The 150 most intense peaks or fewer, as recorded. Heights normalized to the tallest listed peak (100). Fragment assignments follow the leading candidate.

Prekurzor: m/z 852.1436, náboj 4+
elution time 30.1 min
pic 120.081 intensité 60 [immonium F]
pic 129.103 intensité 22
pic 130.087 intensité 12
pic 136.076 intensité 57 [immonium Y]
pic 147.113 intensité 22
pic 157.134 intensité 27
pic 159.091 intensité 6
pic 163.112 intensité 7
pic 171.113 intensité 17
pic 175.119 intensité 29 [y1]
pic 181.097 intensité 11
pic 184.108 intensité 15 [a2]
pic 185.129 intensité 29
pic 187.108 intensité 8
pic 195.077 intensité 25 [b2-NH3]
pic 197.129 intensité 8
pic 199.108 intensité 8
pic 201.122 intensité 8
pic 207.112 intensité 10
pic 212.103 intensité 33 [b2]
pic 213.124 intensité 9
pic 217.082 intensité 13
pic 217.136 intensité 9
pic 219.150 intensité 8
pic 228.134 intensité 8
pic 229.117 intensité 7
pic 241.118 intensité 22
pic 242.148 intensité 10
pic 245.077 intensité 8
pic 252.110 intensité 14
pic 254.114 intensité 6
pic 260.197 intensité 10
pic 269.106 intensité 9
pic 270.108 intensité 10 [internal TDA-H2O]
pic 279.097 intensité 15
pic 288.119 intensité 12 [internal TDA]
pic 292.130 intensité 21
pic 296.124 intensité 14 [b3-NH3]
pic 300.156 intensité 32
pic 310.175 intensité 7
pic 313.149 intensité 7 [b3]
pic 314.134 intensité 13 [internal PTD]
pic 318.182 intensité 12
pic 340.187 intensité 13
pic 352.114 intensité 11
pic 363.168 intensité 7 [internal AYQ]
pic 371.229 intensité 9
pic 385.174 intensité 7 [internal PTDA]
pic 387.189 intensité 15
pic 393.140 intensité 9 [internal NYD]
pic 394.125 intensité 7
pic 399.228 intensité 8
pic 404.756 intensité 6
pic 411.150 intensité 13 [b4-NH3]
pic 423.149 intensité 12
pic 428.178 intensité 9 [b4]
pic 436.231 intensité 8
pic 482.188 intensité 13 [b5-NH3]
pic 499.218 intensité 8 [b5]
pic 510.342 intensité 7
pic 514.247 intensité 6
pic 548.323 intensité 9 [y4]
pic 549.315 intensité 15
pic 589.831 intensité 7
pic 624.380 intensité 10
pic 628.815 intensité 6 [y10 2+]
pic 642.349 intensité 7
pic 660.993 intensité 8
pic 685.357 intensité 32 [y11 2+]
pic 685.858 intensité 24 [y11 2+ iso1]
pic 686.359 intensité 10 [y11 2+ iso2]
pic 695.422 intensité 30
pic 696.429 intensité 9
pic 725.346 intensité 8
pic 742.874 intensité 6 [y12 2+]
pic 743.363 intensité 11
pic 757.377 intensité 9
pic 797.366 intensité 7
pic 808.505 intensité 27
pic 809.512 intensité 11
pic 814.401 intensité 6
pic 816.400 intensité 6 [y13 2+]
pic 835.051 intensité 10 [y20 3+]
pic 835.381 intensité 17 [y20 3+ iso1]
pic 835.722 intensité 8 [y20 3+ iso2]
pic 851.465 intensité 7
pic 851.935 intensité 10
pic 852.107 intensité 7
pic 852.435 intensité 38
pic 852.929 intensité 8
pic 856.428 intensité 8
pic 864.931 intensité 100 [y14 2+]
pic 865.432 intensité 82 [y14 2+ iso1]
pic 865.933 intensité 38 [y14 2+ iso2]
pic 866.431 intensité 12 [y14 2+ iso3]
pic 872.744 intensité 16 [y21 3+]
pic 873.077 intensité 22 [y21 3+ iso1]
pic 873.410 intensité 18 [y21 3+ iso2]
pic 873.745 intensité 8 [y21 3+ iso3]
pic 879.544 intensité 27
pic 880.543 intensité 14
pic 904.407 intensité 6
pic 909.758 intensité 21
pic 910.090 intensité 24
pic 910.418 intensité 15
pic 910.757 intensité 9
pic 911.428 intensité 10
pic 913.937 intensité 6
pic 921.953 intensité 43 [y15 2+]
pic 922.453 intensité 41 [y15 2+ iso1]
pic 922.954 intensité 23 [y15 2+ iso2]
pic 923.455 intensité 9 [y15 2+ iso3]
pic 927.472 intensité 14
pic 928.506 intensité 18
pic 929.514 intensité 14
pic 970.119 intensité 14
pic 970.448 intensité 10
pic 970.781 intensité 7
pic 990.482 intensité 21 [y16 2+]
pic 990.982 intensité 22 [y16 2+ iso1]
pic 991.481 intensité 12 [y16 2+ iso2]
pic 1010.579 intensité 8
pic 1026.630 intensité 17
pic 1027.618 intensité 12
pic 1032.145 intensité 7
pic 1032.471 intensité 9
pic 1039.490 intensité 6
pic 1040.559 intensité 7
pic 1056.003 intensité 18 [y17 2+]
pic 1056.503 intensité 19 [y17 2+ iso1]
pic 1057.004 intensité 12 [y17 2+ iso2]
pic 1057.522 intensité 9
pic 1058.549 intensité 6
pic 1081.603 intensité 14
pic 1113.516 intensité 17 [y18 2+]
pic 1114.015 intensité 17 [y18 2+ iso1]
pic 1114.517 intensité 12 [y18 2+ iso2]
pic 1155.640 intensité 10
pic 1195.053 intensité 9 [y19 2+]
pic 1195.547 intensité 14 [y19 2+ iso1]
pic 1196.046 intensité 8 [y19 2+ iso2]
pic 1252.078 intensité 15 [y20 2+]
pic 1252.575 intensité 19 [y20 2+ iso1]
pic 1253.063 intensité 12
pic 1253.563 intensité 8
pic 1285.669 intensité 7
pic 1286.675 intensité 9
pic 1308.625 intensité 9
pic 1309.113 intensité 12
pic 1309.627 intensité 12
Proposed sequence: NPTDAYQLNYDMHNPFDIC(+57.02)AASYRPIYR - confident, 99%
Modified residues: carbamidomethylation on C19
Chemical formula: C151H217N41O46S2
Theoretical neutral mass: 3404.5343 Da
Precursor error: +3.2 ppm
Species: Homo sapiens
Measured neutral mass: 3404.545 Da
Likely interfering peptide: LADVDKDGLLDDEEFALANHLIK (3+), giving 147.113: y1 | 185.129: b2 | 260.197: y2 | 300.156: b3 | 510.342: y4 | 624.380: y5 | 642.349: b6 | 695.422: y6 | 757.377: b7 | 808.505: y7 | 814.401: b8 | 879.544: y8 | 1040.559: b10

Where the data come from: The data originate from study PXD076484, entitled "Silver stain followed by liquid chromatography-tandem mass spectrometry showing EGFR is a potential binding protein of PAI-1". The sample analysed here came from Homo sapiens. Sample conditions: strain: Panc-1; material: pancreatic ductal adenocarcinoma cells; treatment: pull-down with bait Flag-PAI-1; extract: anti-Flag immunoprecipitate. enzyme=trypsin. The instrument in this experiment was Q Exactive Plus; ions were fragmented by HCD.